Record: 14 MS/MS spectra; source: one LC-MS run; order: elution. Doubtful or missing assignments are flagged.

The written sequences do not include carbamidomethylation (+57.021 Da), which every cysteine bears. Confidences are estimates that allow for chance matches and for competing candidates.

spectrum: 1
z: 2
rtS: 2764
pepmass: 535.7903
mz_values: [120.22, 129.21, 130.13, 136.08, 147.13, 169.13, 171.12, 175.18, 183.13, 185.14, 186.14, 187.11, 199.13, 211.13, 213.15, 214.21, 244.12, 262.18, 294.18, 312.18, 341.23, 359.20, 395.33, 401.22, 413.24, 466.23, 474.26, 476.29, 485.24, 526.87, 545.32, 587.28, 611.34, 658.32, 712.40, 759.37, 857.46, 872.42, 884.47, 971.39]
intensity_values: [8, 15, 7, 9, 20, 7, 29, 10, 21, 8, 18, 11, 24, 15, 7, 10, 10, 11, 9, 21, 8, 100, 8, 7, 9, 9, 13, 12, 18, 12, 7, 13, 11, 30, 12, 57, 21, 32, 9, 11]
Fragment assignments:
147.13 y1 +K
262.18 y2 +D
359.20 y3 +P
474.26 y4 +D
587.28 y5 +I
658.32 y6 +A
759.37 y7 +T
872.42 y8 +L
485.24 y9 2+ +P
199.13 b2 +TP
312.18 b3 +L
413.24 b4 +T
712.40 b7 +AID
244.12 y2-H2O
341.23 y3-H2O
294.18 b3-H2O
395.33 b4-H2O
466.23 b5-H2O
171.12 a2
526.87 p-H2O 2+
Interpretation: TPLTAIDPDK, confident

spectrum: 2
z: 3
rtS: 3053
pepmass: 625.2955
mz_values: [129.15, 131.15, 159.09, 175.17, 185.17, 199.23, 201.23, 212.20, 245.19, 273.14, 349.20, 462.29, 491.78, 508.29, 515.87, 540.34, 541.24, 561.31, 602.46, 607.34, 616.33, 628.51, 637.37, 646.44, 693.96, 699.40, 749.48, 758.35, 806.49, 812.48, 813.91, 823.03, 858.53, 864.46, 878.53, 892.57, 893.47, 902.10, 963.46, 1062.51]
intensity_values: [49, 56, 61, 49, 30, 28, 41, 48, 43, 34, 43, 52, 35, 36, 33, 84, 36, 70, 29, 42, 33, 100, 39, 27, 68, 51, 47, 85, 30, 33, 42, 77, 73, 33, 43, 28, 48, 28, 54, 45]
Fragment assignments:
175.17 y1 +R
349.20 y3 +SS
462.29 y4 +L
646.44 y6 +AI
806.49 y7 +C
893.47 y8 +S
515.87 y9 2+ +H
637.37 y11 2+ +QD
693.96 y12 2+ +I
758.35 y13 2+ +E
823.03 y14 2+ +E
858.53 y15 2+ +A
902.10 y16 2+ +S
159.09 b2 +AS
131.15 a2
Interpretation: ASAEEIQDHSCAILSSR, confident

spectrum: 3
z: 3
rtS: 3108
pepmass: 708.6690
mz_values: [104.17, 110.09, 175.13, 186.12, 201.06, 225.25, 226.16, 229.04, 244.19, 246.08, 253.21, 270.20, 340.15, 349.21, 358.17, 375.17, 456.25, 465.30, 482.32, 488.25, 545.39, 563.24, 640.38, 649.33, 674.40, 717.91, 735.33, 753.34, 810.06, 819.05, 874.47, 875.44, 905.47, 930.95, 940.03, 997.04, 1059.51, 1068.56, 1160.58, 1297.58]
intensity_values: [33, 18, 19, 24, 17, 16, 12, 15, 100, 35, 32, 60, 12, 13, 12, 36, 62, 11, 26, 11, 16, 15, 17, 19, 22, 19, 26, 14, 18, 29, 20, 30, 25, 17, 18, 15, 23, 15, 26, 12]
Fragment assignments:
175.13 y1 +R
545.39 y4 +QIE
674.40 y5 +E
874.47 y7 +SL
1059.51 y9 +GQ
1160.58 y10 +T
1297.58 y11 +H
649.33 y11 2+
717.91 y12 2+ +H
753.34 y13 2+ +A
819.05 y14 2+ +M
875.44 y15 2+ +L
940.03 y16 2+ +E
997.04 y17 2+ +N
246.08 b2 +MN
375.17 b3 +E
488.25 b4 +L
640.38 y11-H2O 2+
810.06 y14-H2O 2+
930.95 y16-H2O 2+
229.04 b2-NH3
358.17 b3-NH3
104.17 imm. M
110.09 imm. H
Interpretation: MNELMAHHTGQSLEQIER, confident

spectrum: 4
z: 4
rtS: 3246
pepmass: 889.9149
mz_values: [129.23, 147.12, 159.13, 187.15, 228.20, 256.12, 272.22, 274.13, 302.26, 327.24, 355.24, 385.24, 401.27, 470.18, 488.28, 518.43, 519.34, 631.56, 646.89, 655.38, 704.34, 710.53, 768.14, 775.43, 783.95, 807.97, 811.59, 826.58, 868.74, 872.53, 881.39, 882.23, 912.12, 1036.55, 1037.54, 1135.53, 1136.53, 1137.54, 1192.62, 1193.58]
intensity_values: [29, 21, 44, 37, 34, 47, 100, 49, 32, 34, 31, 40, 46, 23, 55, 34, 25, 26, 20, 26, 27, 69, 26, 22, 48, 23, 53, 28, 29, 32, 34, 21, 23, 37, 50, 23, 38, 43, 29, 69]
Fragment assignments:
272.22 y2 +PR
401.27 y3 +E
1036.55 y9
631.56 y11 2+ +PQ
710.53 y13 2+ +GT
868.74 y16 2+ +DSN
912.12 y17 2+ +S
775.43 y22 3+
385.24 b3 +EVR
1137.54 b10
159.13 imm. W
Interpretation: EVRPPAGWEDPNGTNNSDSNGTPQAPRPVDEPR, fairly confident

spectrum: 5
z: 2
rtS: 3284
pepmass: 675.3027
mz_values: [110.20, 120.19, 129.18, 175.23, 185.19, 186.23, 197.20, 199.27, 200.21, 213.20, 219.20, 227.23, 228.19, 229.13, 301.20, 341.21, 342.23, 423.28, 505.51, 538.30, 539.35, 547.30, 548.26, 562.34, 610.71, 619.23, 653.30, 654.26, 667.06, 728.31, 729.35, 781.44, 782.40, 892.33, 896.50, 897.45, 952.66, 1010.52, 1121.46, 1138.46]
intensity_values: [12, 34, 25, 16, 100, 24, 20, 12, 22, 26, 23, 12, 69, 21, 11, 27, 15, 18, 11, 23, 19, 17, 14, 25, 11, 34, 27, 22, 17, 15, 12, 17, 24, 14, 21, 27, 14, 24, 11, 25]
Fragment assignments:
547.30 y4
213.20 b2 +VI
185.19 a2
110.20 imm. H
Interpretation: VIGECMLHYNN, tentative

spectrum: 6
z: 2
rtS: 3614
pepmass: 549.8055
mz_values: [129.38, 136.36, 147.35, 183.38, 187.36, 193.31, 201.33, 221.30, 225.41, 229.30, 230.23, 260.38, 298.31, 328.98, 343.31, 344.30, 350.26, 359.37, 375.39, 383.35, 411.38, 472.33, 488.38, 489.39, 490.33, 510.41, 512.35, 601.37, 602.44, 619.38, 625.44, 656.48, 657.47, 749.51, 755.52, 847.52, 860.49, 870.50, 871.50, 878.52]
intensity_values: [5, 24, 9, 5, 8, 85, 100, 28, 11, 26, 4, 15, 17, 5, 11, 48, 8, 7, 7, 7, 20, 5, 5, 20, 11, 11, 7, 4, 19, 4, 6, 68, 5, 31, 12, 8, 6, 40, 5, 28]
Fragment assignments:
147.35 y1 +K
359.37 y3 +IV
488.38 y4 +E
656.48 y6 +PA
328.98 y6 2+
755.52 y7 +V
870.50 y8 +D
229.30 b2 +DI
344.30 b3 +D
201.33 a2
512.35 a5
657.47 y6 isotope
871.50 y8 isotope
Interpretation: DIDVPAEIVK, confident
Protein: Uncharacterized protein (SPN3US_0178, G5DES1)
Protein positions: 27-36
Species: Salmonella phage

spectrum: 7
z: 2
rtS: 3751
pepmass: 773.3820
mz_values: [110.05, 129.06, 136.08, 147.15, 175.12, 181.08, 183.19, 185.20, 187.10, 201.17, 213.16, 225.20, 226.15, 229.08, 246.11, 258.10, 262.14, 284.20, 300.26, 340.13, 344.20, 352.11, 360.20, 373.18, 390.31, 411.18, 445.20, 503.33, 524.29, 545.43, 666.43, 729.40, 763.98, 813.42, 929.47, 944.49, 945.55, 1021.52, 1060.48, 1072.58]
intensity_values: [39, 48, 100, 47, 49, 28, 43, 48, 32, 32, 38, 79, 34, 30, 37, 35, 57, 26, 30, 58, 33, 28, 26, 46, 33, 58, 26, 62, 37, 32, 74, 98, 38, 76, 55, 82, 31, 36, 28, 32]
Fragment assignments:
175.12 y1 +R
246.11 y2 +A
729.40 y7
929.47 y9 +SL
1060.48 y10 +M
185.20 b2 +LA
300.26 b3 +D
1072.58 b11
Interpretation: LADGEMSLPGTLDAR, confident

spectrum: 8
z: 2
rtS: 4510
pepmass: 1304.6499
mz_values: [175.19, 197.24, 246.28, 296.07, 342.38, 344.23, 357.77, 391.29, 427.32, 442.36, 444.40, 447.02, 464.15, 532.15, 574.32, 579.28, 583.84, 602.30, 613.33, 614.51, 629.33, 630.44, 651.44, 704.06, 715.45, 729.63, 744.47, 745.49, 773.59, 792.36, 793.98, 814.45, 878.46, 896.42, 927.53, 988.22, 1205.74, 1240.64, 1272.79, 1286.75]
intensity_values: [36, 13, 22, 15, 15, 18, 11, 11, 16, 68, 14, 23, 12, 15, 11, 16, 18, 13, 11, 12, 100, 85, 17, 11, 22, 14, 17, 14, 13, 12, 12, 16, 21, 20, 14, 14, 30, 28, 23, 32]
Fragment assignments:
246.28 y2 +VK
442.36 y4 +PV
927.53 y9
602.30 b5
715.45 b6 +L
878.46 b7 +Y
574.32 a5
Interpretation: TM[Oxidation]DTHLYFEGELIDAATNKPVVK, fairly confident

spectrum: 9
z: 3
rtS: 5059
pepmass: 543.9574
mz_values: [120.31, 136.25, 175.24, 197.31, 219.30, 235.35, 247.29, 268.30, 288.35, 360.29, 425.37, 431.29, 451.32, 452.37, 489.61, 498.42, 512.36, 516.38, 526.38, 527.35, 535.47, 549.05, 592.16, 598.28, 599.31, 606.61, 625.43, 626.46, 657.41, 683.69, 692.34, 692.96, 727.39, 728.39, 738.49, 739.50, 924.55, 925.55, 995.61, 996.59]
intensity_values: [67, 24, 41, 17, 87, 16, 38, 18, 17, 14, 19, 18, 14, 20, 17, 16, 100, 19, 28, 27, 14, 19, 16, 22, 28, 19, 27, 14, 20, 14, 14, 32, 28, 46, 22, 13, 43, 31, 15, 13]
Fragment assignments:
175.24 y1 +R
288.35 y2 +L
425.37 y3 +H
512.36 y4 +S
625.43 y5 +L
738.49 y6 +L
924.55 y8 +GE
995.61 y9 +A
498.42 y9 2+
549.05 y10 2+ +T
606.61 y11 2+ +D
692.34 y13 2+ +AT
247.29 b2 +VF
728.39 b14 2+
516.38 b5-H2O
219.30 a2
120.31 imm. F
626.46 y5 isotope
739.50 y6 isotope
925.55 y8 isotope
Interpretation: VFATDTAGELLSHLR, confident

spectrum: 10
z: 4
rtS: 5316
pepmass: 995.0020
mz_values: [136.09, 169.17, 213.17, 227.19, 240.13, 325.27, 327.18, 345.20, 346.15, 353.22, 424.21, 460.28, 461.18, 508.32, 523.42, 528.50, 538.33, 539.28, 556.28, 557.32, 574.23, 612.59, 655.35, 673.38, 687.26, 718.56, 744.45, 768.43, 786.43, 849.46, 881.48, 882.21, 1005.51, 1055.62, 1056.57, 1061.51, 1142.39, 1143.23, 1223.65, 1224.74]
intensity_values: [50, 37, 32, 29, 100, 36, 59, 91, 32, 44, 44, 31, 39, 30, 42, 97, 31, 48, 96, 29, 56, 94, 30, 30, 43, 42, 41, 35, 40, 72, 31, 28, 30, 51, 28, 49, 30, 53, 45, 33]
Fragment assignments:
508.32 y4
744.45 y6 +HV
1055.62 y9 +PVD
528.50 y9 2+
1223.65 y11 +PA
718.56 y13 2+ +PD
881.48 y16 2+ +PND
1142.39 y21 2+
574.23 b5
687.26 b6 +I
786.43 b7 +V
1056.57 y9 isotope
1224.74 y11 isotope
Interpretation: LTEDDIVPAAIPENTNPPLTNPNDPDPAPVDHVITFK, fairly confident
Protein: Virion structural protein (SPN3US_0141, G5DEN4)
Protein positions: 106-142
Species: Salmonella phage

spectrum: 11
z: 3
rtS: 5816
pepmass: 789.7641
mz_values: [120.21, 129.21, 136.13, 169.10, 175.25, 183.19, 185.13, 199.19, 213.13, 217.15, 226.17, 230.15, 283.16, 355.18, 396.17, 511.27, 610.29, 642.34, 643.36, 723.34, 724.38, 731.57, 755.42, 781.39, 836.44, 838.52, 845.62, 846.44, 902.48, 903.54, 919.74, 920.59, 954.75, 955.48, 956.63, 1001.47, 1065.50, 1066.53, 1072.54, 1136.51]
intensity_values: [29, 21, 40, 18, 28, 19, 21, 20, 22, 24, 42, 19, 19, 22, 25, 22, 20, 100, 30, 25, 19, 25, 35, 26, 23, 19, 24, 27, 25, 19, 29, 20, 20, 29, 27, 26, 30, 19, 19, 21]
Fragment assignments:
642.34 y5
755.42 y6 +L
902.48 y7 +M[Oxidation]
1065.50 y8 +Y
1136.51 y9 +A
226.17 b3 +GPA
511.27 b6 +ADV
610.29 b7 +V
723.34 b8 +L
836.44 b9 +L
136.13 imm. Y
643.36 y5 isotope
1066.53 y8 isotope
Interpretation: GPAADVVLLGPQIAYM[Oxidation]LPEIQR, confident

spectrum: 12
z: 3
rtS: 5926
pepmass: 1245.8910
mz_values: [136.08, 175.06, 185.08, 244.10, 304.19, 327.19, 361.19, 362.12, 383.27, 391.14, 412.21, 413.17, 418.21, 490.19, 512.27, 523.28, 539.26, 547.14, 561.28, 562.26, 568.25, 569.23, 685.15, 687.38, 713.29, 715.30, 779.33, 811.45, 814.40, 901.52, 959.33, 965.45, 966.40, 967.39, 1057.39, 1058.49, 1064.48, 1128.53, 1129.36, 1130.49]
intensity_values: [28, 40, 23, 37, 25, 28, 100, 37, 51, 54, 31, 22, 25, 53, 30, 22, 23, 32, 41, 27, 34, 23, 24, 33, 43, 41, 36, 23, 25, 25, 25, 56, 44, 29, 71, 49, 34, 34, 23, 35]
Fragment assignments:
175.06 y1 +R
304.19 y2 +E
361.19 y3 +G
561.28 y5 +SI
779.33 y7 +AM[Oxidation]
965.45 y9 +GE
1128.53 y10 +Y
244.10 b2 +DQ
391.14 b3 +M[Oxidation]
490.19 b4 +V
547.14 b5 +G
1057.39 b9
136.08 imm. Y
1058.49 b9 isotope
1129.36 y10 isotope
Interpretation: DQM[Oxidation]VGPWQVPVADCAVTTASLDSYYGEAM[Oxidation]SIGER, fairly confident

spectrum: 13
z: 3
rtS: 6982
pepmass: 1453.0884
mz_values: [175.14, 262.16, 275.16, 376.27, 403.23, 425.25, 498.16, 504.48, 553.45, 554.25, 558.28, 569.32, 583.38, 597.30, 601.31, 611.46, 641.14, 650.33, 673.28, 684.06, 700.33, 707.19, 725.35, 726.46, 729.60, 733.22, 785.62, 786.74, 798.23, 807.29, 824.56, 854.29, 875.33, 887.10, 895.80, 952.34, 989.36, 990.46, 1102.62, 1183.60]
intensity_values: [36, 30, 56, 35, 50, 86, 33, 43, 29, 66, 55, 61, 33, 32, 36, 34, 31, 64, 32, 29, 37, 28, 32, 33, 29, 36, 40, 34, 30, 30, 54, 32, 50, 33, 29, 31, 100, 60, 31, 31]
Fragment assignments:
558.28 y5
785.62 y7 +QV
403.23 b3 +HHQ
895.80 b16 2+
275.16 y2 or b2
Interpretation: HHQTYVNNANAALENLPEFASLPVEELITKLDQVPADKK, tentative

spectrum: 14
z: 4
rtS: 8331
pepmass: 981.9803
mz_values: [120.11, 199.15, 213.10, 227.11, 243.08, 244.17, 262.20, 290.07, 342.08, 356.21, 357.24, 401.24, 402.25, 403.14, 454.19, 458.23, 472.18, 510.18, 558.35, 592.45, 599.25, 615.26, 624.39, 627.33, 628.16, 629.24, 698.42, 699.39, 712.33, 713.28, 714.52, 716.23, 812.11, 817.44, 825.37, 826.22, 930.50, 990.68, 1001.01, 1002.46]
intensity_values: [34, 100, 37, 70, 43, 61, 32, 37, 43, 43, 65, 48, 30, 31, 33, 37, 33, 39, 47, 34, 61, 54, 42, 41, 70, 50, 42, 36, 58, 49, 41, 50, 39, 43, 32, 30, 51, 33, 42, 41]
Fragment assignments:
558.35 y6
615.26 y7 +G
716.23 y8 +T
817.44 y9 +T
930.50 y10 +L
1001.01 y19 2+
227.11 b2 +LI
825.37 b7
199.15 a2
Interpretation: LIPDEQEIIEQTLCELVDEMSCHLVLTTGGTGPAR, tentative

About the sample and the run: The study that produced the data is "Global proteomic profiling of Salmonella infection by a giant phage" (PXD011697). The analysed material came from Salmonella phage SPN3US. Sample conditions: material: cells; medium: M9CA medium with glucose. The peptides result from digestion with trypsin. Instrument: Orbitrap Fusion Lumos. The fragment scans are low resolution (about ±0.5 m/z).